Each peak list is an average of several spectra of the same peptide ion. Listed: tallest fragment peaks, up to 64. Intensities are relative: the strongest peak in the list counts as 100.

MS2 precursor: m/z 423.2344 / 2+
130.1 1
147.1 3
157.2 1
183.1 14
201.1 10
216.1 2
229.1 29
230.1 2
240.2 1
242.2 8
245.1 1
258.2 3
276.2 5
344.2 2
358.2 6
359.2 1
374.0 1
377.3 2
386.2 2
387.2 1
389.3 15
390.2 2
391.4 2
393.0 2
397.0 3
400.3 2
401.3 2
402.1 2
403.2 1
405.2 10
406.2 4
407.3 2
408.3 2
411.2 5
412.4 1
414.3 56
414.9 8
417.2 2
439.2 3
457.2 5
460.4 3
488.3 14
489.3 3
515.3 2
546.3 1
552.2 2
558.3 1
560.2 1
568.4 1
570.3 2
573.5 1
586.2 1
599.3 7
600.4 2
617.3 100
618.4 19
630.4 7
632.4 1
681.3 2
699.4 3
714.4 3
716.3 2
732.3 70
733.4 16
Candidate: IDEVLEK (0.99)
Modified residues: none | Calculated monoisotopic mass: 844.4542 Da | Intensity explained: 77% | Bonds covered: 6 of 6 | From protein: Biotin synthase (bio2, O59778) | Residues: 94-100
Interpreted peaks:
147.1,y1
276.2,y2
389.3,y3
488.3,y4
617.3,y5
732.3,y6
229.1,b2
358.2,b3
457.2,b4
699.4,b6
258.2,y2-H2O
599.3,y5-H2O
714.4,y6-H2O
439.2,b4-H2O
201.1,a2
414.3,prec-H2O++
359.2,b3 13C
390.2,y3 13C
489.3,y4 13C
600.4,y5-H2O 13C
618.4,y5 13C
733.4,y6 13C

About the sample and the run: The sample analysed here came from Schizosaccharomyces pombe. The spectra were recorded with CID fragmentation. The fragment scans are low resolution (about ±0.5 m/z).